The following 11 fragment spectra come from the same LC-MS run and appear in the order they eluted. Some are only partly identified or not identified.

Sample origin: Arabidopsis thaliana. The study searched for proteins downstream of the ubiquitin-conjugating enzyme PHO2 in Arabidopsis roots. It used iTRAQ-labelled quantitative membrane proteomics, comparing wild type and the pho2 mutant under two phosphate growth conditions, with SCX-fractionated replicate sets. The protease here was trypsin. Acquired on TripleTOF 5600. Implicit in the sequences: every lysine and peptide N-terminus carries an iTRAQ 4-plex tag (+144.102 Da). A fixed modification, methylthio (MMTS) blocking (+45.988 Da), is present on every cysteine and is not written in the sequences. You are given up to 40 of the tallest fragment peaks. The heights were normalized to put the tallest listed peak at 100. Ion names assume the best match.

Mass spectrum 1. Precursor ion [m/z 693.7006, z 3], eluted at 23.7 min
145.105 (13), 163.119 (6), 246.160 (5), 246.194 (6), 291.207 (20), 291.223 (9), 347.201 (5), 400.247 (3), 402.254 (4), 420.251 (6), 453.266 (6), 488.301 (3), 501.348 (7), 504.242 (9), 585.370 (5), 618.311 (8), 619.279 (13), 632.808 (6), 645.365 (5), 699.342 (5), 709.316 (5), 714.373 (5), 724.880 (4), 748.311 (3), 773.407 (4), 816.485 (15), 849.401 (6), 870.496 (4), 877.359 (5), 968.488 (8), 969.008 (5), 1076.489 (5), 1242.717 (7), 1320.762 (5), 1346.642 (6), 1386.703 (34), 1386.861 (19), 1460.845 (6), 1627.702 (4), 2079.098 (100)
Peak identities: y2+ at 420.251, y6+ at 816.485, y10+ at 1460.845, b1+ at 246.160, b3+ at 504.242, b4+ at 619.279, b5+ at 748.311, b6+ at 877.359, y2-H2O+ at 402.254, a2+ at 347.201, parent+ at 2079.098
Match: TEEDEENKPSVIEK
Reliability: high
Molecular formula: C80[13C]9H147N20[15N]3O33 | Monoisotopic mass: 2078.0745 Da | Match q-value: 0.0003

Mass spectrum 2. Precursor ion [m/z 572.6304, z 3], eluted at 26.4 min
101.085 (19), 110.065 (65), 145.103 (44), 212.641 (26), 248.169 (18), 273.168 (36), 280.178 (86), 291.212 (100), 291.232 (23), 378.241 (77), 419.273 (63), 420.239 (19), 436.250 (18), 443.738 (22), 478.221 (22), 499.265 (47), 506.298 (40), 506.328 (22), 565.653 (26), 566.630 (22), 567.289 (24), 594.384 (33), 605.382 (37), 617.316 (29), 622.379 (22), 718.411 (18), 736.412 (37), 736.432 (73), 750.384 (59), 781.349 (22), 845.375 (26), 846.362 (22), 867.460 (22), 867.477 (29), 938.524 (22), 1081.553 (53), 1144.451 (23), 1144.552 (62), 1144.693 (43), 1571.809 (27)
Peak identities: nothing assigned
Match: no reliable match

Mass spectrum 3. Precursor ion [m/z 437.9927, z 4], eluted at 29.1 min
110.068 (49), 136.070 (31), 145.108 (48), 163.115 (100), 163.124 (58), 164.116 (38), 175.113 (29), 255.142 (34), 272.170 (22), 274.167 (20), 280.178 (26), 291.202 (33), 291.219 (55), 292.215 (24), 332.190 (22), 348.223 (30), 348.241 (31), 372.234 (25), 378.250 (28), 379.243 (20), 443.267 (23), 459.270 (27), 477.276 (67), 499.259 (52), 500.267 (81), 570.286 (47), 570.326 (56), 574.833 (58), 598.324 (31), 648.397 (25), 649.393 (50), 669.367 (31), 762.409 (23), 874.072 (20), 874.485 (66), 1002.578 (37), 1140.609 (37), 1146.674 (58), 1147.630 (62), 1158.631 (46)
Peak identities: nothing assigned
Match: not identified

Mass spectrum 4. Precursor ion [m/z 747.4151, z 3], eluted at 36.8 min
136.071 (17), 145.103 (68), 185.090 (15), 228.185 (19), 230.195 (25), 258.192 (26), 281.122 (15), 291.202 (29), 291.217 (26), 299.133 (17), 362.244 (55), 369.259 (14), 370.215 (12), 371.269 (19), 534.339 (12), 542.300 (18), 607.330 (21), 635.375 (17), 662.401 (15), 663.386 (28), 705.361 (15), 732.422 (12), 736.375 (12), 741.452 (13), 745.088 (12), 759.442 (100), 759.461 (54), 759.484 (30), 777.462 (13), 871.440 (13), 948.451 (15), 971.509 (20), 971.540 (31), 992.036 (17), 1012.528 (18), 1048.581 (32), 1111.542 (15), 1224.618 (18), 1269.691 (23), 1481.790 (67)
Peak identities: y1+ at 291.217, y5+ at 662.401, y6+ at 759.442, y8+ at 971.540, y11++ at 732.422, y15++ at 992.036, b1+ at 258.192, b3+ at 534.339, b4+ at 663.386, b8+ at 1269.691, b10+ at 1481.790, y6-H2O+ at 741.452, a1+ at 230.195
Match: ILYENYGKPDPSNVAK
Reliability: high
Molecular formula: C94[13C]9H162N23[15N]3O29 | Monoisotopic mass: 2239.2214 Da | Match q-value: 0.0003

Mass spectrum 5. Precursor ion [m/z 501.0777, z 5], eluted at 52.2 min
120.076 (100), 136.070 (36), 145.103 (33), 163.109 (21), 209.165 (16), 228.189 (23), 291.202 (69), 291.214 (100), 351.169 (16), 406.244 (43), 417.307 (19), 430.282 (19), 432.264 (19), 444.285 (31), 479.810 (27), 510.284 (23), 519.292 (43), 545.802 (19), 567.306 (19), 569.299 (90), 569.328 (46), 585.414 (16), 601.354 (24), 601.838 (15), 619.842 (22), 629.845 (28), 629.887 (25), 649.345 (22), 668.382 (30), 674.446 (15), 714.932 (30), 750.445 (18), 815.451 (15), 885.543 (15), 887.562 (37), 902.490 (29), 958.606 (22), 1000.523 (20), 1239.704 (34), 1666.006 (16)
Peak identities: nothing assigned
Match: unknown

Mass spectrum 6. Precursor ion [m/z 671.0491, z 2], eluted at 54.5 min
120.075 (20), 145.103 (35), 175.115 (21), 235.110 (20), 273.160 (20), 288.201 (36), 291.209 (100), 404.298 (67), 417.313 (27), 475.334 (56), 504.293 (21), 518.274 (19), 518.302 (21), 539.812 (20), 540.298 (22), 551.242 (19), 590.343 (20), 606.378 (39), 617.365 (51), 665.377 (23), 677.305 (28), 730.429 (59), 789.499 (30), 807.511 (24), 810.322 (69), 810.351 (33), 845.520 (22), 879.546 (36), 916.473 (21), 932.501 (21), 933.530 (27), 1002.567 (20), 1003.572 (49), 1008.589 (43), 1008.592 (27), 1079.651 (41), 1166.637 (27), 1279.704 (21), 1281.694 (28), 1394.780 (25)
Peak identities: nothing assigned
Match: none found

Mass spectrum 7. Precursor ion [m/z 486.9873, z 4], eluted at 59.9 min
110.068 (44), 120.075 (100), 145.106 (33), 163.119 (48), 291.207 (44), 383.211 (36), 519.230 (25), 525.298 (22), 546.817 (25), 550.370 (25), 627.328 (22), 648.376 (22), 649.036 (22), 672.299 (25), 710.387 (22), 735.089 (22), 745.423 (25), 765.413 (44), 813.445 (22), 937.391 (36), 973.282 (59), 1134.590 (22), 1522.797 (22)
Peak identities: nothing assigned
Match: none found

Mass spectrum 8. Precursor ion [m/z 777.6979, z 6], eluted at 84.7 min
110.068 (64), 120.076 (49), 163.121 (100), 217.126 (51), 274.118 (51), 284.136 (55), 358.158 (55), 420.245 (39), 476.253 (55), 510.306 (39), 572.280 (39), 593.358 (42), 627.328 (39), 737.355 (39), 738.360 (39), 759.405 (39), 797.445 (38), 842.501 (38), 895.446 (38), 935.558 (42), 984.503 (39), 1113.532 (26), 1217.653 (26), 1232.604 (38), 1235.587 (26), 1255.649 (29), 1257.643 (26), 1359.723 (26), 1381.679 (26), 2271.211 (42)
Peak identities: nothing assigned
Match: none found

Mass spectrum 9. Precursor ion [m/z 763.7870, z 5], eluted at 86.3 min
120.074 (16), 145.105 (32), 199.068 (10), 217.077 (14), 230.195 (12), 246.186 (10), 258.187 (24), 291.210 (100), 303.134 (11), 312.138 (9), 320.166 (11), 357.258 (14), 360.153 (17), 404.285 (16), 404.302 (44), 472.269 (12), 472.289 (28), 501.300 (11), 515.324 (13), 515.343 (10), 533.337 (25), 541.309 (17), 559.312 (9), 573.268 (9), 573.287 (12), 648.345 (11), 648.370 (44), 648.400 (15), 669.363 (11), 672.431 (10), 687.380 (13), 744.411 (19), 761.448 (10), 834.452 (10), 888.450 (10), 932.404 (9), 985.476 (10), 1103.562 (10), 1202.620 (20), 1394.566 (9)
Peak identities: y1+ at 291.210, y2+ at 404.302, y3+ at 533.337, y4+ at 648.370, y5+ at 761.448, b2+ at 357.258, b3+ at 472.289, b4+ at 559.312, b5+ at 687.380, b6+ at 834.452, y3-H2O+ at 515.324, y19-H2O++ at 1202.620, b4-H2O+ at 541.309, b5-H2O+ at 669.363, a1+ at 230.195, internal PFD at 360.153
Match: LVDSQFSEVEDDGRPFDYRPLVDETLDEIK
Reliability: fairly high
Molecular formula: C163[13C]6H260N40[15N]2O58 | Monoisotopic mass: 3813.8829 Da | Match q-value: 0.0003

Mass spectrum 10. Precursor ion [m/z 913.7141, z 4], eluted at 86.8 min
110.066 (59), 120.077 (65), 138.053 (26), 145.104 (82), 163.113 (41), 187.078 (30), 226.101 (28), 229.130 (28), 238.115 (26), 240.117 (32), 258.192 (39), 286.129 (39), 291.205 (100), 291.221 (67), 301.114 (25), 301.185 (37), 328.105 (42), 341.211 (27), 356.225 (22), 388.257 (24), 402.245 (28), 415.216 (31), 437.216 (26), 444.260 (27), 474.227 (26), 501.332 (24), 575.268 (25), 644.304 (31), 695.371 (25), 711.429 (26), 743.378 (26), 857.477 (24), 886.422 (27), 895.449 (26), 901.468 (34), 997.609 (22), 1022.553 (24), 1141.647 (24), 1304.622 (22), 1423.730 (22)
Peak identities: nothing assigned
Match: no reliable match

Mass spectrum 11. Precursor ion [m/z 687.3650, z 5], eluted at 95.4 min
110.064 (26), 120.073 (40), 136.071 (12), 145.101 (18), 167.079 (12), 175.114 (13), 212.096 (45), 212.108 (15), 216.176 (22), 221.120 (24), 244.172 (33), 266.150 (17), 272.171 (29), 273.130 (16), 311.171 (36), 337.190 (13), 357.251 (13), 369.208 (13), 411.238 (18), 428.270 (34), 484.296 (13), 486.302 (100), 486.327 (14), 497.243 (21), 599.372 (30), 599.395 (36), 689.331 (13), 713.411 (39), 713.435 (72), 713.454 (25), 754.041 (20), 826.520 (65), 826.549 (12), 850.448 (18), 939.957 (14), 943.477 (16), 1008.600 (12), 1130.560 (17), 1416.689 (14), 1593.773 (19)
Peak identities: y2+ at 272.171, y3+ at 428.270, y13+ at 1593.773, y16++ at 939.957, y20++ at 1130.560, y20+++ at 754.041, b3+ at 486.302, b4+ at 599.395, b5+ at 713.435, b6+ at 826.520, y5-NH3+ at 689.331, y12-CH4SO+ at 1416.689, internal PNV at 311.171
Match: VLEINLVTFPNVADAVLANGM(+15.99)FTHYDRPR
Reliability: low
Next best: VLEINLVTFPNVADAILANGM(+15.99)FSHYDRPR - very low